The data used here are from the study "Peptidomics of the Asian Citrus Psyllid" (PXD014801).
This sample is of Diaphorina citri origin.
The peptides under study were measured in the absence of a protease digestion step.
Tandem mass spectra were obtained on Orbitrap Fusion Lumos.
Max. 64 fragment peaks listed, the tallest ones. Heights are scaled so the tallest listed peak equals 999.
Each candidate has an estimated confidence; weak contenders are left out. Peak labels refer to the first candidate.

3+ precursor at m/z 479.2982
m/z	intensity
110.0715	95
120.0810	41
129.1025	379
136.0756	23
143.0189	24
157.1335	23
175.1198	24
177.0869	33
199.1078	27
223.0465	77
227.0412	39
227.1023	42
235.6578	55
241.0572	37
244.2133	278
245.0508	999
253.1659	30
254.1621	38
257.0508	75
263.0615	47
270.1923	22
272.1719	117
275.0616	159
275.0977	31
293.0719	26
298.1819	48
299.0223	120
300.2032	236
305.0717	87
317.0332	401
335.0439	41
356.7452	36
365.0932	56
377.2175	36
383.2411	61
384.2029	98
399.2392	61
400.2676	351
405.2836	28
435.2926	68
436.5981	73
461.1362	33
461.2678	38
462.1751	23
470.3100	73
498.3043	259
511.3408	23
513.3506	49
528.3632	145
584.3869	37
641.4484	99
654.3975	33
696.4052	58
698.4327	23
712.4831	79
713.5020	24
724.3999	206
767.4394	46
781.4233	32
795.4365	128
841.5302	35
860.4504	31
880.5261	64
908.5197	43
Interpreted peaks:
  400.2676 y3+
  528.3632 y4+
  641.4484 y5+
  712.4831 y6+
  356.7452 y6++
  841.5302 y7+
  270.1923 b2+
  399.2392 b3+
  498.3043 b4+
  298.1819 b5++
  724.3999 b6+
  795.4365 b7+
  908.5197 b8+
  129.1025 y1-H2O+
  383.2411 y3-NH3+
  511.3408 y4-NH3+
  253.1659 b2-NH3+
  470.3100 a4+
  696.4052 a6+
  767.4394 a7+
  880.5261 a8+
Leading candidate: IREVPEALKPRK (99%)
Modified residues: none
Elemental formula: C64H114N20O17
Precursor error: +4.0 ppm
Share of listed intensity explained: 37%
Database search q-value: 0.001
Taxon: Diaphorina citri
Measured neutral mass: 1434.873 Da
Order not shown by the fragments: I1-R2, P10-K12